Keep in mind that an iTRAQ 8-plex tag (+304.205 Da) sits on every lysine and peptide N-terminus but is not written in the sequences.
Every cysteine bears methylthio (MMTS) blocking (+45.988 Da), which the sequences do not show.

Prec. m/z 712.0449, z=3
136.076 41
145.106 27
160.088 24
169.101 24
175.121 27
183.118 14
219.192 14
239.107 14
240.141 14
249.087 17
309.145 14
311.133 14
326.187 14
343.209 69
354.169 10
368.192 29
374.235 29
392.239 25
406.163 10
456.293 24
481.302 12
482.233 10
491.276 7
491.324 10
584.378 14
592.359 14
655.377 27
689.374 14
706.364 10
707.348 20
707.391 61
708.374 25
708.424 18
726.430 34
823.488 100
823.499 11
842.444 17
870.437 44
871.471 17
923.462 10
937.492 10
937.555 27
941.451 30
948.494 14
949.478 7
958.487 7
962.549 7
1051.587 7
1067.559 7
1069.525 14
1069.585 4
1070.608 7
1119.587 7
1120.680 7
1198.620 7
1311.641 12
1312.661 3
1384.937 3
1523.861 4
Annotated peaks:
136.076 immonium Y
175.121 y1
326.187 y3-NH3
343.209 y3
368.192 internal PAAQ
392.239 b1
456.293 y4
592.359 b3
655.377 y6
689.374 b4-H2O
706.364 precursor-NH3^3
707.391 b4
726.430 y7
823.488 y8
870.437 b5
923.462 b6-H2O
1067.559 precursor^2
1311.641 b9
Matches:
1. SVTDYAQQNPAAQIPAR	99%
Chemical formula: C85[13C]7H148N27[15N]O30
Calculated monoisotopic mass: 2133.1121 Da
Explained intensity: 51%
Backbone bonds with an ion: 10 of 16
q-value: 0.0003

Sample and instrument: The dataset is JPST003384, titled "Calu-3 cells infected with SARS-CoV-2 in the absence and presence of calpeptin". Source organism: Homo sapiens. Conditions of this sample: strain: Calu-3; material: cells. The protein sample was treated with trypsin for digestion. Instrument: TripleTOF 5600.